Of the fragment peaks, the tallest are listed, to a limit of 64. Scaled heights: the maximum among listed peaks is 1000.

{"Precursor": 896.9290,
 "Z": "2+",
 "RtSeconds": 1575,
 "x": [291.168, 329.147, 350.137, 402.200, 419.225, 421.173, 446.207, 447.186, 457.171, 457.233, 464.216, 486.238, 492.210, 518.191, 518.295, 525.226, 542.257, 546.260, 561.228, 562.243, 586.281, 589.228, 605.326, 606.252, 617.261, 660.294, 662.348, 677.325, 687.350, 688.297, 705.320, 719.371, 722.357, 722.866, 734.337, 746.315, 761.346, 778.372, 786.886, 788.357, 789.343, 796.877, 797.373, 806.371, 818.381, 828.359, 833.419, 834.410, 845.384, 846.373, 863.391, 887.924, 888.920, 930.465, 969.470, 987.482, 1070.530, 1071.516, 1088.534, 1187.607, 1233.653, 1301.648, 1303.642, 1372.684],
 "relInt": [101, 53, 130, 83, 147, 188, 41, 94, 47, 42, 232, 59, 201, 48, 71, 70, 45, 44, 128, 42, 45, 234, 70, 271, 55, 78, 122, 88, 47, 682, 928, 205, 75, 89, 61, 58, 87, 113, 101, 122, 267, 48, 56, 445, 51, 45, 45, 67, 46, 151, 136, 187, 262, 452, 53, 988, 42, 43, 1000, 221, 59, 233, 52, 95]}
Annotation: 291.17 y3+, 419.23 y4+, 518.30 y5+, 605.33 y6+, 662.35 y7+, 719.37 y8+, 833.42 y9+, 930.47 y10+, 987.48 y11+, 1088.53 y12+, 1187.61 y13+, 1301.65 y14+, 1372.68 y15+, 786.89 y17++, 350.14 b3+, 421.17 b4+, 492.21 b5+, 606.25 b6+, 705.32 b7+, 806.37 b8+, 863.39 b9+, 402.20 y4-NH3+, 969.47 y11-H2O+, 1070.53 y12-H2O+, 1071.52 y12-NH3+, 778.37 y17-NH3++, 589.23 b6-NH3+, 688.30 b7-NH3+, 788.36 b8-H2O+, 789.34 b8-NH3+, 845.38 b9-H2O+, 464.22 a5+, 677.33 a7+, 887.92 p-H2O++
Putative IDs:
- GYEAANVTGPNGGSVQGSK (confidence 99%)
Chemical formula: C74H117N23O29
Monoisotopic mass: 1791.8388 Da
Mass error: +2.6 ppm
Intensity explained: 80%
Neutral mass: 1791.843 Da

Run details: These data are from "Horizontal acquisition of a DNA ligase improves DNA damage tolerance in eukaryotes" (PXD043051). Species: Adineta vaga. Sample conditions: material: whole animal soluble protein extract. For digestion, trypsin was used. Acquired on timsTOF Pro.